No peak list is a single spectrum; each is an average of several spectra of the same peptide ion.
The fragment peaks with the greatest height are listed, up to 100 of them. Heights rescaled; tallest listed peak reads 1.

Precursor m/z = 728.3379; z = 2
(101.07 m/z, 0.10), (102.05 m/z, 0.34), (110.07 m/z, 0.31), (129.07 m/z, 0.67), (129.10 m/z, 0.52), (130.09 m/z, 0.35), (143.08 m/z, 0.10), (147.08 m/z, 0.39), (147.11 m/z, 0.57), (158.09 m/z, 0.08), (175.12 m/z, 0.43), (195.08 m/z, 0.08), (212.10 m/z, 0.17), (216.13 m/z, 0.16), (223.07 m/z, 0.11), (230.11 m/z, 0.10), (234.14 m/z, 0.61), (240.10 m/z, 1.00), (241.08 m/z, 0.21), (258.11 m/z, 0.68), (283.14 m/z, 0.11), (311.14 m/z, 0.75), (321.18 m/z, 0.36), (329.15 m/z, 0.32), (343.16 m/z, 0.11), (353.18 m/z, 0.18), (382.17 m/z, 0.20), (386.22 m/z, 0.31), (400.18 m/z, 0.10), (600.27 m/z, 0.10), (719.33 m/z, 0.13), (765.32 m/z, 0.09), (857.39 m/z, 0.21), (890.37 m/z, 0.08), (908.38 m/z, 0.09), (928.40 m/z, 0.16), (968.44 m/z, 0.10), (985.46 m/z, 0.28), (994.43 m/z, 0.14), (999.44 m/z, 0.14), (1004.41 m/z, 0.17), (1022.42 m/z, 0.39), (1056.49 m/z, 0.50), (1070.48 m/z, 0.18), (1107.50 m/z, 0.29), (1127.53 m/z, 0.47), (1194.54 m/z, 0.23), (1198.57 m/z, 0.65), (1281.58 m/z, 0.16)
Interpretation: EQAAAQESANLSSK, carrying a sodium ion in place of a proton (+21.982 Da) at an undetermined site - 0.99
Source protein: Alanine--tRNA ligase (alaS, P00957)
Location: 751-764
Organism: Escherichia coli
Ion assignments: 101.07 -> imm(Q), 102.05 -> a1, 129.10 -> y1-H2O, 130.09 -> y1-NH3, 143.08 -> internal AA, 147.11 -> y1, 216.13 -> y2-H2O, 230.11 -> a2, 234.14 -> y2, 240.10 -> b2-H2O, 241.08 -> b2-NH3, 258.11 -> b2, 311.14 -> b3-H2O, 321.18 -> y3, 329.15 -> b3, 382.17 -> b4-H2O, 400.18 -> b4, 719.33 -> precursor-H2O++, 857.39 -> y8, 890.37 -> b9-H2O, 908.38 -> b9, 985.46 -> y9, 994.43 -> a10, 1004.41 -> b10-H2O, 1022.42 -> b10, 1056.49 -> y10, 1127.53 -> y11, 1198.57 -> y12

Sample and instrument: The sample was prepared from Escherichia coli. Frag. method: HCD.